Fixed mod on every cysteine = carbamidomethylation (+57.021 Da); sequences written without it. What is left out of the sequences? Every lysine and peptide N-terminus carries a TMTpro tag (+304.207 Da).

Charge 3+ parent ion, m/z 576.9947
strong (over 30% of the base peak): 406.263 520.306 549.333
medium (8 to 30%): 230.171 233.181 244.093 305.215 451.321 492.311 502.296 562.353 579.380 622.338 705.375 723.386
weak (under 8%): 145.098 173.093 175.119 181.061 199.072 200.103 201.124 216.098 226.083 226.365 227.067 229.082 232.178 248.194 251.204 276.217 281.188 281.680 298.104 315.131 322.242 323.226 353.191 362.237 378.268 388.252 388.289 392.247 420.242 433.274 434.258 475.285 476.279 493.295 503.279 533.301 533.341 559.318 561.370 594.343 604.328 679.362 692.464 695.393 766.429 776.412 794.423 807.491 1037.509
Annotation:
451.321	y1 +K
579.380	y2 +Q
692.464	y3 +I
807.491	y4 +D
406.263	b1 +T
493.295	b2 +S
622.338	b3 +E
723.386	b4 +T
794.423	b5 +A
1037.509	b7 +QD
561.370	y2-H2O
562.353	y2-NH3
281.680	y2-NH3++
475.285	b2-H2O
604.328	b3-H2O
705.375	b4-H2O
776.412	b5-H2O
378.268	a1
594.343	a3
695.393	a4
766.429	a5
315.131	int AQD
305.215	intact tag
Putative peptide: TSETAQDIQK
Confidence in the match: 99%
PTMs: only the fixed ones
Error: +4.2 ppm
Protein match: Pleckstrin homology and RhoGEF domain containing G1 (Plekhg1, A0ABK0LJM1)
Location: 549-558
Taxon: Rattus norvegicus
Observed mass: 1727.962 Da

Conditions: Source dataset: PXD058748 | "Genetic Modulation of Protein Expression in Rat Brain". Sample organism: Rattus norvegicus. Recorded for this sample: material: whole brain. Proteins were subjected to digestion with trypsin. The measurements used Orbitrap Fusion as the mass spectrometer and HCD for fragmentation.